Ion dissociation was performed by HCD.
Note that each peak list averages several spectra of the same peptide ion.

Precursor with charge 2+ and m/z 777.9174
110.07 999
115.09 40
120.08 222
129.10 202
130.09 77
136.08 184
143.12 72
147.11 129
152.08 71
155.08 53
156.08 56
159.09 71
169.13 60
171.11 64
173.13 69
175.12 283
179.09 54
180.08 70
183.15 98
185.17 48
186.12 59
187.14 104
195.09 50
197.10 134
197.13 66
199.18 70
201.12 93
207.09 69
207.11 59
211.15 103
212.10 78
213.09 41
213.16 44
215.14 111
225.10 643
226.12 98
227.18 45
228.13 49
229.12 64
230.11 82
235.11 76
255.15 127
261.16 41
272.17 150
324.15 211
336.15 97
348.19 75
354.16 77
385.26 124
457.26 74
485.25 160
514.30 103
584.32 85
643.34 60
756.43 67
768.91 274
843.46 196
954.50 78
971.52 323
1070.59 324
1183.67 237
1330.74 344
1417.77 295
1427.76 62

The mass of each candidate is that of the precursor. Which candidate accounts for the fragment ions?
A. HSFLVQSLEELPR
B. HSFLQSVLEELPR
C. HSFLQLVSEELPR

A; HSFLVQSLEELPR. Matched b and y ions: 15 for A, 12 for B and 11 for C.

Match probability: 99%
Annotation:
110.07	imm H
120.08	imm F
173.13	int. SL-CO
175.12	y1
183.15	int. LP-CO
185.17	int. LV-CO
197.10	a2
201.12	int. SL
207.09	b2-H2O
207.11	int. SF-CO
211.15	int. LP
213.16	int. LV
225.10	b2
228.13	int. VQ
235.11	int. SF
255.15	y2-NH3
261.16	int. FL
272.17	y2
348.19	int. SFL
354.16	b3-H2O
385.26	y3
457.26	a4
485.25	b4
514.30	y4
584.32	b5
643.34	y5
756.43	y6
768.91	precursor-H2O^2
843.46	y7
954.50	y8-NH3
971.52	y8
1070.59	y9
1183.67	y10
1330.74	y11
1417.77	y12